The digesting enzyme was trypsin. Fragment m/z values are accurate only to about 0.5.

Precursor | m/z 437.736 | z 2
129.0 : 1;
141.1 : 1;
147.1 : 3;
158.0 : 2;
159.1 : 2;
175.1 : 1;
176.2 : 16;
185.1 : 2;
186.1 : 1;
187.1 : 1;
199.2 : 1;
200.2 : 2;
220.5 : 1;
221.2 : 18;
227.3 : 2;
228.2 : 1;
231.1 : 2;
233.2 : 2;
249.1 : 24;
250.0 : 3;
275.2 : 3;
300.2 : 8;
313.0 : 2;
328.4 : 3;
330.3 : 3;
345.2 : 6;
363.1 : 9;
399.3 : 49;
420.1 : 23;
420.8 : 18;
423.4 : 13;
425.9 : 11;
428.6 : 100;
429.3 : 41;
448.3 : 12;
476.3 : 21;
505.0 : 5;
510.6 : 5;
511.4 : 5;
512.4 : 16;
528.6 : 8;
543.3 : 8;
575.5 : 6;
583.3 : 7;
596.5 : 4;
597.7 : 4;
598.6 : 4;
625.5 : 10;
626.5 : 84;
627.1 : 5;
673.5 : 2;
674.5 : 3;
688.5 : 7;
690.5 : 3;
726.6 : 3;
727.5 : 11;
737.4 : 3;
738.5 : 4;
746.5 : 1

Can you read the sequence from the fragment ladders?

The precursor appears at m/z 437.736 with charge 2+; its neutral mass is 873.457 Da.

In the y series, reading runs from the C-terminus and begins at water plus a proton (19.018):
y 185.1: +166.1 = a gap that this step does not resolve
y 300.2: +115.1 = D
y 399.3: +99.1 = V
y 512.4: +113.1 = L/I
y 626.5: +114.1 = N
y 727.5: +101.0 = T
Last y ion to whole peptide (MH+): 147.0 = F

b ladder, read from the N-terminal end, beginning with a proton (1.007):
b2 249.1: +248.1 = possibly F + T, or M(+15.99) + T (order not shown)
b3 363.1: +114.0 = N
b4 476.3: +113.2 = L/I
b5 575.5: +99.2 = V
b6 690.5: +115.0 = D
What remains between the final b ion and the whole peptide (MH+, less water)? 166.0 = a gap that this step does not resolve

Partial sequence: FTNLVD[166.1]. L is written for L/I.

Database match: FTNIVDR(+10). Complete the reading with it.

166.1 = R(+10) (calculated 166.109)
Calculated mass 873.458 Da; observed 873.457 Da.

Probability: 99%
Peak assignments: y1+ (185.1); y2+ (300.2); y3+ (399.3); y4+ (512.4); y5+ (626.5); y6+ (727.5); b2+ (249.1); b3+ (363.1); b4+ (476.3); b5+ (575.5); b6+ (690.5); b3-H2O+ (345.2); a2+ (221.2); a4+ (448.3); p-H2O++ (428.6)